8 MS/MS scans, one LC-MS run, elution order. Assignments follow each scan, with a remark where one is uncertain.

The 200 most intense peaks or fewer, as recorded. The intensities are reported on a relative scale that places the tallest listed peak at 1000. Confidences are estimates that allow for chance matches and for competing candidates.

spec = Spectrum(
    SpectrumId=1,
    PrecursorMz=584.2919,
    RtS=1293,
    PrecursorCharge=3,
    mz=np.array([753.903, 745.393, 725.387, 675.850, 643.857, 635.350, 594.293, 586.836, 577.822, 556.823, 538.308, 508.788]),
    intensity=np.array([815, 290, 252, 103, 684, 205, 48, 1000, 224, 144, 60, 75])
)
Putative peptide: DEGYNPSYGARPLRR [highly likely, 90%]
PTMs: none
Calculated monoisotopic mass: 1749.8547 Da
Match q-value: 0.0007
Neutral mass: 1749.854 Da
Order not shown by the fragments: D1-E2, S7-R15
What each peak is:
m/z 538.308: y9++
m/z 577.822: y10-H2O++
m/z 586.836: y10++
m/z 635.350: y11-NH3++
m/z 643.857: y11++
m/z 725.387: y12++
m/z 745.393: y13-NH3++
m/z 753.903: y13++

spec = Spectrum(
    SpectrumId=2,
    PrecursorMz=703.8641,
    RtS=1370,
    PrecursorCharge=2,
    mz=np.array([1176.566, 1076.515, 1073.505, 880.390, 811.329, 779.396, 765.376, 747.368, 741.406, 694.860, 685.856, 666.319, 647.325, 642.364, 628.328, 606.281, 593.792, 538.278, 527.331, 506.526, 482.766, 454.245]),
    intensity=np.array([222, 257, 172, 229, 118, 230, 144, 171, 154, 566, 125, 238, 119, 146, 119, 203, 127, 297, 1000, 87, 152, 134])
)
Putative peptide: LAEEGKLDPVVGR with an aluminium ion in place of three protons (+23.958 Da) (unlocalised) [highly likely, 90%]
Neutral mass: 1405.714 Da
What each peak is:
m/z 454.245: y8++
m/z 482.766: y9++
m/z 527.331: y5
m/z 538.278: y10-H2O++
m/z 628.328: b6
m/z 647.325: y12++
m/z 666.319: y6
m/z 694.860: precursor-H2O++
m/z 741.406: b7
m/z 779.396: y7
m/z 880.390: b8
m/z 1076.515: b10

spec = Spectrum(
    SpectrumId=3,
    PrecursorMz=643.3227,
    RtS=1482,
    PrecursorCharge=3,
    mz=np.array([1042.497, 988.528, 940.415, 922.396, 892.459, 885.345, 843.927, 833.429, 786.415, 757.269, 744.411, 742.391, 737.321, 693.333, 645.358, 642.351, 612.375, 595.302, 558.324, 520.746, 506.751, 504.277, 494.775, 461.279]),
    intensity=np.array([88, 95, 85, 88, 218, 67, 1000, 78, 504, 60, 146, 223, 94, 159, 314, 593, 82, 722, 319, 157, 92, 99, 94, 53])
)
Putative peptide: SGPDSD(-18.01)GRVSPFVSPGVASK [less likely, 25%]; else SGPDSDGRVS(-18.01)PFVSPGVASK [less likely, 5%]; else SGPDS(-18.01)DGRVSPFVSPGVASK [less likely, 5%]
Positional isomers that this scan does not fully resolve.
Neutral mass: 1926.946 Da
What each peak is, assuming the first:
m/z 461.279: y5
m/z 494.775: y10++
m/z 558.324: y6
m/z 595.302: y18+++
m/z 645.358: y7
m/z 744.411: y8
m/z 786.415: y16++
m/z 843.927: y17++
m/z 892.459: y18++
m/z 922.396: b10-H2O
m/z 940.415: b10
m/z 988.528: y10

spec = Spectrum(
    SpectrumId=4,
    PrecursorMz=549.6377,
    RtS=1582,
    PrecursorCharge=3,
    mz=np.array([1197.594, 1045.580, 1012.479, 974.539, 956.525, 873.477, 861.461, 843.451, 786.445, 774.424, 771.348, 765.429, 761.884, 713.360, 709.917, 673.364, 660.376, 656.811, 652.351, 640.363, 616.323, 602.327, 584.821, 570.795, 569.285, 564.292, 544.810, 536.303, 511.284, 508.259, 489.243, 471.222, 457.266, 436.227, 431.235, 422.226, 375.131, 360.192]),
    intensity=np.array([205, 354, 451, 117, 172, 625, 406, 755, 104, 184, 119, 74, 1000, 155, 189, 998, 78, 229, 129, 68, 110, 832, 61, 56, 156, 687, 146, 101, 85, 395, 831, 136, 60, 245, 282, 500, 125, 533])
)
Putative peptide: AVAH(+57.02)QPISIAIEAGGR [about even, 45%]; else (+57.02)-AVAHQPISIAIEAGGR [less likely, 25%]
Positional isomers that this scan does not fully resolve.
Neutral mass: 1645.891 Da
What each peak is, assuming the first:
m/z 360.192: y4
m/z 422.226: b8-H2O++
m/z 431.235: b8++
m/z 436.227: b4
m/z 471.222: y5-H2O
m/z 489.243: y5
m/z 564.292: b5
m/z 602.327: y6
m/z 673.364: y7
m/z 774.424: b7
m/z 786.445: y8
m/z 843.451: b8-H2O
m/z 861.461: b8
m/z 873.477: y9
m/z 956.525: b9-H2O
m/z 974.539: b9
m/z 1045.580: b10

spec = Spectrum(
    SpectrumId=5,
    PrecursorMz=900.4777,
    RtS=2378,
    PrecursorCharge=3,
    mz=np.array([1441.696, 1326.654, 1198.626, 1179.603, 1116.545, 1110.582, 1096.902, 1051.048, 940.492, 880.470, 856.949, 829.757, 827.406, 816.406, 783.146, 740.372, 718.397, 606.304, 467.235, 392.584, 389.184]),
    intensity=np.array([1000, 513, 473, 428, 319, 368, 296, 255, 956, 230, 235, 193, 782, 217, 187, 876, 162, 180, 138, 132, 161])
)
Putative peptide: VLEKEAFGLAAKDESGILSPFSFSR picked at isotope +1 [highly likely, 90%]
PTMs: none
Calculated monoisotopic mass: 2697.4014 Da
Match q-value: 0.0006
Neutral mass: 2698.411 Da (M+1 peak)
Order not shown by the fragments: V1-K12, E14-S15, G16-I17, P20-R25
What each peak is:
m/z 740.372: y6
m/z 827.406: y7
m/z 940.492: y8
m/z 1110.582: y10
m/z 1179.603: y11-H2O
m/z 1326.654: y12
m/z 1441.696: y13

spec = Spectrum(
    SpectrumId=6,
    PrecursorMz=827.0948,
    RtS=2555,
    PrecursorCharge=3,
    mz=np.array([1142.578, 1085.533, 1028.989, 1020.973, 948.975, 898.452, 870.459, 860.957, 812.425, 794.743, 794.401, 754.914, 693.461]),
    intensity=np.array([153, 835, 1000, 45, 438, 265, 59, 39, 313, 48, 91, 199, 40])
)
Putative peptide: VPIIC(+57.02)TGN(+0.98)DFSTLYAPLIRDGR [highly likely, 90%]
PTMs: carbamidomethylation on C5 and deamidation on N8
Calculated monoisotopic mass: 2478.2577 Da
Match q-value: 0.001
Neutral mass: 2478.263 Da
Order not shown by the fragments: V1-I3, G7-N8, F10-R22
What each peak is:
m/z 754.914: y13++
m/z 812.425: y14++
m/z 898.452: y16++
m/z 948.975: y17++
m/z 1028.989: y18++
m/z 1085.533: y19++

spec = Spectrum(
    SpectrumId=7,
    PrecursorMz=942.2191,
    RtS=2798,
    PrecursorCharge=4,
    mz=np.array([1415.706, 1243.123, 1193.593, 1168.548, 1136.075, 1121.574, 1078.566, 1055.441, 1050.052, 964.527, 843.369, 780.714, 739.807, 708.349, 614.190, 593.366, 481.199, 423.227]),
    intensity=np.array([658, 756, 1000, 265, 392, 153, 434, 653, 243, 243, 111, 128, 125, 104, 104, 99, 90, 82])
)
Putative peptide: ALDW(+31.99)GPGGGPDLIVDDGGDATLLIHEGVKAEEIFEK [less likely, 35%]
Neutral mass: 3764.847 Da
What each peak is:
m/z 423.227: y3
m/z 708.349: y12++
m/z 843.369: b9
m/z 1050.052: y19++
m/z 1055.441: b11
m/z 1078.566: y20++
m/z 1136.075: y21++
m/z 1193.593: y22++
m/z 1243.123: y23++
m/z 1415.706: y12

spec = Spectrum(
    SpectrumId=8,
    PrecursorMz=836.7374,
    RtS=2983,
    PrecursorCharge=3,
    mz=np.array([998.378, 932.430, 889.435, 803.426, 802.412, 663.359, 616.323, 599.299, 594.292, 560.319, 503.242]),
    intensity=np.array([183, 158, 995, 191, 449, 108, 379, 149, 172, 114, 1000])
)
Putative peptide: YFSPVYLFDEGSTISWIPC(+57.02)GR(+14.02) [about even, 40%]
Neutral mass: 2507.190 Da
What each peak is:
m/z 503.242: y4
m/z 594.292: b5
m/z 599.299: y5-NH3
m/z 616.323: y5
m/z 802.412: y6
m/z 889.435: y7

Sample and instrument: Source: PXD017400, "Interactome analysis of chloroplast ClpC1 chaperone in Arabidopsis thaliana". This one is from Arabidopsis thaliana. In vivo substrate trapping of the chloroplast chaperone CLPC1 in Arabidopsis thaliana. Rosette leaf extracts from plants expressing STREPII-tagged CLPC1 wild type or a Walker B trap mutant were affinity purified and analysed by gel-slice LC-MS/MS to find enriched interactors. Proteins were proteolysed with trypsin. Acquisition instrument: Q Exactive.